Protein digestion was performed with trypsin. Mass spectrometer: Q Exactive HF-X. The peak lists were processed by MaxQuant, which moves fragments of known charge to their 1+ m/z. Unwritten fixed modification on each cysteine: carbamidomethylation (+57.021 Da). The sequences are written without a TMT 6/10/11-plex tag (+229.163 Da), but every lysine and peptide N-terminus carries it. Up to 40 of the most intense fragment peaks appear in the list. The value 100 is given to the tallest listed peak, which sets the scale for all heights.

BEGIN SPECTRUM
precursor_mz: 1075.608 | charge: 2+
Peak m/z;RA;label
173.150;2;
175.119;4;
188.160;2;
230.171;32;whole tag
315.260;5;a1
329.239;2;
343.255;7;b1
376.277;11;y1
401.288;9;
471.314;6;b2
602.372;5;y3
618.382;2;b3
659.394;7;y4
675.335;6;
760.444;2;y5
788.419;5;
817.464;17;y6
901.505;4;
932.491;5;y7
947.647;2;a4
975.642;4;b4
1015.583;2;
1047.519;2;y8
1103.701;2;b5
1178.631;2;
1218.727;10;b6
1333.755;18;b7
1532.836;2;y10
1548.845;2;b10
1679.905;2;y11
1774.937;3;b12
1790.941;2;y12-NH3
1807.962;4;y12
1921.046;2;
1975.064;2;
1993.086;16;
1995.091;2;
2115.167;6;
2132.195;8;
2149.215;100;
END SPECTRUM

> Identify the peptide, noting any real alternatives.
IQFKQDDGTGPEK
Conf.: 99%
Lower-ranked matches: none

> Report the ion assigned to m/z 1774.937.
m/z 1774.937: b12, the first 12 residues (IQFKQDDGTGPE), charge 1+.

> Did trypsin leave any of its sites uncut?
1 missed, following K4.